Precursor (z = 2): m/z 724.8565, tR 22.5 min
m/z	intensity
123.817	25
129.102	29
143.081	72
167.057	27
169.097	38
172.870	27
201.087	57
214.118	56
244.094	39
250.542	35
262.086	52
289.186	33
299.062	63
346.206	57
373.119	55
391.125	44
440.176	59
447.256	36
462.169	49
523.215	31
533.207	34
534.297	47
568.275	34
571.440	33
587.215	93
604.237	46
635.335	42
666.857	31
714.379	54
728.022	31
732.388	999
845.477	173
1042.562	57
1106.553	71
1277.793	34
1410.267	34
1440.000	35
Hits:
  AAAENM(ox)IPTSTGAAK (prob. 99%)
Modified residues: oxidation on M6
Formula: C59H101N17O23S
Calculated mass: 1447.6977 Da
Precursor mass error: +0.5 ppm
Backbone bonds with an ion: 10 of 14
Neutral mass: 1447.698 Da
Assigned peaks: y(1)-H2O at 129.102; b(2) at 143.081; internal AE at 201.087; b(3) at 214.118; internal EN at 244.094; internal NM(ox) at 262.086; y(3) at 289.186; y(4) at 346.206; internal ENM(ox)-H2O at 373.119; internal ENM(ox) at 391.125; b(5)-NH3 at 440.176; y(5) at 447.256; y(6) at 534.297; b(6)-NH3 at 587.215; b(6) at 604.237; y(7) at 635.335; y(8)-H2O at 714.379; y(8) at 732.388; y(9) at 845.477; y(11) at 1106.553

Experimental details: Cleaved with trypsin. Mass spectrometer Q Exactive HF, fragmentation HCD.